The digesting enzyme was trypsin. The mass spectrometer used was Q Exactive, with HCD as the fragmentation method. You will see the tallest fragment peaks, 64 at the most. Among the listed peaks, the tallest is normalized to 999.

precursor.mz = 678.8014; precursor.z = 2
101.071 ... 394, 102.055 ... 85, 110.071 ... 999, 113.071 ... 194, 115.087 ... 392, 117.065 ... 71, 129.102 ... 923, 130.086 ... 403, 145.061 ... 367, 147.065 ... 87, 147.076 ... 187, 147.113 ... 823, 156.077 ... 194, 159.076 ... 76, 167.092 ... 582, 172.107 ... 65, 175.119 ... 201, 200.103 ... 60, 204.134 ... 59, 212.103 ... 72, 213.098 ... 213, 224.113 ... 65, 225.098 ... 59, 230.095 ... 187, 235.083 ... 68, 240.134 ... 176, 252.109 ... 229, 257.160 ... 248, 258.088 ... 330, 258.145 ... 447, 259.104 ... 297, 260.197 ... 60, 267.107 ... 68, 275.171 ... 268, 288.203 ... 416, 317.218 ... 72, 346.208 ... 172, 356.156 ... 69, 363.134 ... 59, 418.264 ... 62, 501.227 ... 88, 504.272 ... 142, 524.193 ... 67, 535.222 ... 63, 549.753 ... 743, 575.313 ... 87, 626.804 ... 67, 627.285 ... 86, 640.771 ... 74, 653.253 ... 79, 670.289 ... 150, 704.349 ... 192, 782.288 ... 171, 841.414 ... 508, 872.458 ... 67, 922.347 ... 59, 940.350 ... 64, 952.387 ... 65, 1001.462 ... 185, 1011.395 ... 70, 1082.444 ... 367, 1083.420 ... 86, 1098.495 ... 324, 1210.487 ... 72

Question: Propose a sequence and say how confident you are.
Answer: SGNPC[Carbamidomethyl]HEASAAQK (confident, 99%)

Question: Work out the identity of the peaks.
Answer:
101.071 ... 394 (immonium Q), 102.055 ... 85 (immonium E), 110.071 ... 999 (immonium H), 113.071 ... 194 (unassigned), 115.087 ... 392 (unassigned), 117.065 ... 71 (a2), 129.102 ... 923 (y1-H2O), 130.086 ... 403 (y1-NH3), 145.061 ... 367 (b2), 147.065 ... 87 (unassigned), 147.076 ... 187 (unassigned), 147.113 ... 823 (y1), 156.077 ... 194 (unassigned), 159.076 ... 76 (int. AS), 167.092 ... 582 (unassigned), 172.107 ... 65 (int. AQ-CO), 175.119 ... 201 (unassigned), 200.103 ... 60 (int. AQ), 204.134 ... 59 (unassigned), 212.103 ... 72 (int. NP), 213.098 ... 213 (unassigned), 224.113 ... 65 (unassigned), 225.098 ... 59 (unassigned), 230.095 ... 187 (int. PC[Carbamidomethyl]-CO), 235.083 ... 68 (unassigned), 240.134 ... 176 (unassigned), 252.109 ... 229 (unassigned), 257.160 ... 248 (y2-H2O), 258.088 ... 330 (int. PC[Carbamidomethyl]), 258.145 ... 447 (y2-NH3), 259.104 ... 297 (b3), 260.197 ... 60 (unassigned), 267.107 ... 68 (int. HE), 275.171 ... 268 (y2), 288.203 ... 416 (unassigned), 317.218 ... 72 (unassigned), 346.208 ... 172 (y3), 356.156 ... 69 (b4), 363.134 ... 59 (unassigned), 418.264 ... 62 (unassigned), 501.227 ... 88 (y9^2), 504.272 ... 142 (y5), 524.193 ... 67 (int. PC[Carbamidomethyl]HE), 535.222 ... 63 (unassigned), 549.753 ... 743 (y10^2), 575.313 ... 87 (y6), 626.804 ... 67 (unassigned), 627.285 ... 86 (unassigned), 640.771 ... 74 (unassigned), 653.253 ... 79 (b6), 670.289 ... 150 (precursor-NH3^2), 704.349 ... 192 (y7), 782.288 ... 171 (b7), 841.414 ... 508 (y8), 872.458 ... 67 (unassigned), 922.347 ... 59 (b9-H2O), 940.350 ... 64 (b9), 952.387 ... 65 (unassigned), 1001.462 ... 185 (unassigned), 1011.395 ... 70 (b10), 1082.444 ... 367 (b11), 1083.420 ... 86 (unassigned), 1098.495 ... 324 (y10), 1210.487 ... 72 (b12)

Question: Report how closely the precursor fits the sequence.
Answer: The calculated m/z comes out at 678.8017, for an error of -0.4 ppm.

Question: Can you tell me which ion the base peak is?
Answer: m/z 110.071 is assigned as immonium H, that is, the immonium ion of histidine.

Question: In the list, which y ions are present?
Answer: y1, y2, y3, y5, y6, y7, y8, y9 and y10.

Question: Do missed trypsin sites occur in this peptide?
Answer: No missed cleavages.